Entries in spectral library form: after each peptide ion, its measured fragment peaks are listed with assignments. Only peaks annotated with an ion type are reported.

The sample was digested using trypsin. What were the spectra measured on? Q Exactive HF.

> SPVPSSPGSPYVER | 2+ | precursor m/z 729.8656
136.075 12 imm. Y
157.097 63 a2
167.082 21 b2-H2O
175.119 26 y1
185.092 100 b2
254.113 18 int. PSS-H2O
266.149 18 b3-H2O
272.123 10 int. PSS
284.159 16 b3
395.196 11 y7-H2O²⁺
663.341 22 y5
904.448 56 y8
991.478 25 y9
1078.512 24 y10
1175.570 86 y11
P(correct): 0.99

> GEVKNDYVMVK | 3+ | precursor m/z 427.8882
129.102 100 y1-H2O
130.086 24 y1-NH3
136.076 67 imm. Y
147.113 39 y1
159.076 25 a2
187.071 15 b2
228.169 9 y2-H2O
246.181 22 y2
358.171 7 int. KND
377.221 14 y3
393.140 12 int. NDY
476.290 10 y4
548.297 8 y9²⁺
643.304 9 b6
P(correct): 0.99